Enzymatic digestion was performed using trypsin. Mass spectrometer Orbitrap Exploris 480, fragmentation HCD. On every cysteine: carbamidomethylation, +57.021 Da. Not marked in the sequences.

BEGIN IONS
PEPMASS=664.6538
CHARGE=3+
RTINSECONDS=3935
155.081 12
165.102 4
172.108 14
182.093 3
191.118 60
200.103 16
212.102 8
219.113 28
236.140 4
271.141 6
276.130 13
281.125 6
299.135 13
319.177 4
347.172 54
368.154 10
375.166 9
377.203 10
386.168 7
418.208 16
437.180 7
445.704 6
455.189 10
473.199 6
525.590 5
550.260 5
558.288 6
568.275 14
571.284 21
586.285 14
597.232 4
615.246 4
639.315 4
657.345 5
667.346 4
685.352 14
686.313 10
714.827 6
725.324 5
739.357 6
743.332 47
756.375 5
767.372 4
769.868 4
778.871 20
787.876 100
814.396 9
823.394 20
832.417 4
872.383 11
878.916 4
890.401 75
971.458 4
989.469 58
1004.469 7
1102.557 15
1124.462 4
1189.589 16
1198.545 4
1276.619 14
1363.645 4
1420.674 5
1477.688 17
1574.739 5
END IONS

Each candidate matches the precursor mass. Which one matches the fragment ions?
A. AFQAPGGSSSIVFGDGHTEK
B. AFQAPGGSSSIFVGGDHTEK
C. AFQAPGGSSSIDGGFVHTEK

AFQAPGGSSSIVFGDGHTEK, labeled A.

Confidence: 99%
Fragment matches: 377.203 (y3), 571.284 (y5), 686.313 (y6), 743.332 (y7), 445.704 (y8(2+)), 989.469 (y9), 1189.589 (y11), 1276.619 (y12), 1363.645 (y13), 1420.674 (y14), 1477.688 (y15), 739.357 (y15(2+)), 1574.739 (y16), 787.876 (y16(2+)), 823.394 (y17(2+)), 219.113 (b2), 347.172 (b3), 418.208 (b4), 890.401 (b10), 1102.557 (b12), 725.324 (y7-H2O), 971.458 (y9-H2O), 586.285 (y11-H2O(2+)), 778.871 (y16-H2O(2+)), 814.396 (y17-H2O(2+)), 878.916 (y18-NH3(2+)), 872.383 (b10-H2O), 191.118 (a2), 319.177 (a3), 155.081 (internal-PG), 172.108 (internal-QA-CO), 200.103 (internal-QA), 212.102 (internal-PGG), 299.135 (internal-PGGS), 368.154 (internal-HTE), 386.168 (internal-PGGSS), 473.199 (internal-PGGSSS)